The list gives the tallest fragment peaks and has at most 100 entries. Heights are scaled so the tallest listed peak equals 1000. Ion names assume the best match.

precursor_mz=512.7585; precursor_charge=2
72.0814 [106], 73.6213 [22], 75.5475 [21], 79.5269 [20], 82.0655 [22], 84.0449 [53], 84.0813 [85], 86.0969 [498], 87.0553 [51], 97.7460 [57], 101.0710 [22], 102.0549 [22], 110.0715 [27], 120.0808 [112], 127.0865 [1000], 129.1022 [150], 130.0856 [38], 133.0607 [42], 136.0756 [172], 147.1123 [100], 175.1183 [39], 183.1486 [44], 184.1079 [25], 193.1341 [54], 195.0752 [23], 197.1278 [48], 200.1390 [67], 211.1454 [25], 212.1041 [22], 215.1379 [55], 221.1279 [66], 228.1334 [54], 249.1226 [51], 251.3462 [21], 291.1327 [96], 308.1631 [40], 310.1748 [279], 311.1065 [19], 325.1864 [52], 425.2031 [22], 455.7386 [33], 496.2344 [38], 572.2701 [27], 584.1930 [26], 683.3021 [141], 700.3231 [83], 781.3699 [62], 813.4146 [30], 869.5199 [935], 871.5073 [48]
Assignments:
84.0449: imm(Q-NH3)
84.0813: imm(K-NH3)
86.0969: imm(L/I)
87.0553: a1
101.0710: imm(Q)
120.0808: imm(F)
129.1022: y1-H2O
130.0856: y1-NH3
136.0756: imm(Y)
147.1123: y1
184.1079: a2
195.0752: b2-NH3
212.1041: b2
308.1631: b3-NH3
310.1748: y2
325.1864: b3
425.2031: y3
455.7386: y7²⁺
572.2701: y4
683.3021: y5-NH3
700.3231: y5
813.4146: y6
Leading candidate: NPLQFDYK [firm, 99%]
Precursor mass error: -0.1 ppm | Bond coverage: 7 of 7 | Source protein: Glutathione hydrolase proenzyme (SAMN05444388_11428, A0A1M5UKB5) | Protein positions: 254-261

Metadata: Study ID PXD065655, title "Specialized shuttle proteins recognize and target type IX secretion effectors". Material from Flavobacterium johnsoniae was analysed. Recorded for this sample: strain: CJ1827 (streptomycin-resistant derivative of ATCC 17061); material: cell lysate; medium: Casitone Yeast Extract (CYE); extract: anti-GFP co-immunoprecipitation after DSSO cross-linking. The digestion used trypsin. The peptides were measured on Q Exactive Plus. Where isotope peaks gave a fragment's charge, it was converted to its singly charged m/z.